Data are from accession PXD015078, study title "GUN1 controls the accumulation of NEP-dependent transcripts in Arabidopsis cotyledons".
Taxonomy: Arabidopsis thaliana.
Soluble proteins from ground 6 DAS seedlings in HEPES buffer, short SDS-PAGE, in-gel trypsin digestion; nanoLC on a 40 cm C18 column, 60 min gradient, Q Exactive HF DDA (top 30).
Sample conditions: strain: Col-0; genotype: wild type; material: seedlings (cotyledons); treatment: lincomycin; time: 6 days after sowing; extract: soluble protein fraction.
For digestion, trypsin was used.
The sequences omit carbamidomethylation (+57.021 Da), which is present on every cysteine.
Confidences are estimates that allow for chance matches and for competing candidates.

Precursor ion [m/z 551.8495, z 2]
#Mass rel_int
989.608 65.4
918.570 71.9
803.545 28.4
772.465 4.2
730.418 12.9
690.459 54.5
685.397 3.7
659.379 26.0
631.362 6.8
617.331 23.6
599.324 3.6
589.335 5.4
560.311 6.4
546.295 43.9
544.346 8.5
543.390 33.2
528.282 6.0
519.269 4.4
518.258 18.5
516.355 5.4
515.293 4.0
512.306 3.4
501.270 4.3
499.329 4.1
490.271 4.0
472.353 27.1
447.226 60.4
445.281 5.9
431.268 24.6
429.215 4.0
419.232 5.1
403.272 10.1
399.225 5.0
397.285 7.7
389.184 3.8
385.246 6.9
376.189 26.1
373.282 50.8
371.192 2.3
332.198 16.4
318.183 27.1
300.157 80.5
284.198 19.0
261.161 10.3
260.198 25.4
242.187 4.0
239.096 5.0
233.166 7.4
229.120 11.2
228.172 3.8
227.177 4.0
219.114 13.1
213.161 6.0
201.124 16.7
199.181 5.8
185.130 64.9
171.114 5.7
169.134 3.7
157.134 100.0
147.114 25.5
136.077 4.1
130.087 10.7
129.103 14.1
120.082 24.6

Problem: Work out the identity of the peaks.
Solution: {"147.11": "y1 +K", "260.20": "y2 +L", "373.28": "y3 +L", "472.35": "y4 +V", "543.39": "y5 +A", "690.46": "y6 +F", "803.55": "y7 +L", "918.57": "y8 +D", "989.61": "y9 +A", "185.13": "b2 +IA", "300.16": "b3 +D", "560.31": "b5 +LF", "730.42": "b7 +AV", "129.10": "y1-H2O", "130.09": "y1-NH3", "242.19": "y2-H2O", "157.13": "a2", "171.11": "int AV", "199.18": "int LL-CO", "201.12": "int DL-CO", "213.16": "int VL", "219.11": "int FA", "227.18": "int LL", "229.12": "int DL", "233.17": "int LF-CO", "261.16": "int LF", "284.20": "int AVL", "318.18": "int FAV", "332.20": "int LFA", "376.19": "int DLF", "397.29": "int AVLL", "431.27": "int LFAV", "447.23": "int ADLF", "120.08": "Imm-F"}

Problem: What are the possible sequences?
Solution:
- IADLFAVLLK (0.99)